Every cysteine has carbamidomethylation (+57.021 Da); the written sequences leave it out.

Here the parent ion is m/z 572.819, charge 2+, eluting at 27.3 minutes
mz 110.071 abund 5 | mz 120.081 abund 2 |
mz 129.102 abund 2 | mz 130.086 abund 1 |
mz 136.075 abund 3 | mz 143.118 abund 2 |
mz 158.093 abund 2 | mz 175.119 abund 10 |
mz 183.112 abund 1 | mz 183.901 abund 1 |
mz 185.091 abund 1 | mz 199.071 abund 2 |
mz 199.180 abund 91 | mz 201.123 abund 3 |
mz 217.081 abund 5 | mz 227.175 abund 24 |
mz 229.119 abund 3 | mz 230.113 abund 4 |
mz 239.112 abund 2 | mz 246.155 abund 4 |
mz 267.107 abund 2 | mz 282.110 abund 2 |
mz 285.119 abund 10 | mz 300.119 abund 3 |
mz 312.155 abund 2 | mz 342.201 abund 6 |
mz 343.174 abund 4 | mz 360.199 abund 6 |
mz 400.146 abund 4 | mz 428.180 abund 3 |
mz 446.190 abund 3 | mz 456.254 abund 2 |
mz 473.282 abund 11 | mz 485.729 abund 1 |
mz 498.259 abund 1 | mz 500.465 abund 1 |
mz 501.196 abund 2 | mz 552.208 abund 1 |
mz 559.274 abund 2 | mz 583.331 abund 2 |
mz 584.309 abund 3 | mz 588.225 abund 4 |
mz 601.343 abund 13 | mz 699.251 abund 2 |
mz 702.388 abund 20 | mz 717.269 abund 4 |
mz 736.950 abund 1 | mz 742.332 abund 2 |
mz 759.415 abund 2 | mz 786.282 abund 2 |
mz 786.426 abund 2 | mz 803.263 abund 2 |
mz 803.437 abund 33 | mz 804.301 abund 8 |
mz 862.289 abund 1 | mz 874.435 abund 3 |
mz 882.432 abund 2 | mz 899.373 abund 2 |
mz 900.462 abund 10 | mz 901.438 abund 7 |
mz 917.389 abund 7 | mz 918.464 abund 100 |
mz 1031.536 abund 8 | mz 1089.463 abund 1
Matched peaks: 175.119 is y1; 246.155 is y2; 360.199 is y3; 473.282 is y4; 601.343 is y5; 702.388 is y6; 803.437 is y7; 918.464 is y8; 227.175 is b2; 342.201 is b3; 158.093 is y1-NH3; 343.174 is y3-NH3; 456.254 is y4-NH3; 584.309 is y5-NH3; 901.438 is y8-NH3; 199.180 is a2; 199.071 is int(DT-H2O); 201.123 is int(ID-CO); 217.081 is int(DT); 229.119 is int(ID); 230.113 is int(TQ); 446.190 is int(DTTQ)
Sequence: LIDTTQINAR
Est. probability: 99%
Also possible: none in contention
Formula: C48H85N15O17
Monoisotopic mass: 1143.6248 Da
Intensity explained: 75%
Bond coverage: 8 of 9
Measured neutral mass: 1143.623 Da
Order not shown by the fragments: none

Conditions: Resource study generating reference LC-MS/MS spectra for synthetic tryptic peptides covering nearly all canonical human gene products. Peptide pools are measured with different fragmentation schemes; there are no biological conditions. Sample details: run type: standard. The peptide ions were fragmented by HCD. No biological sample was used; the peptides were synthesised.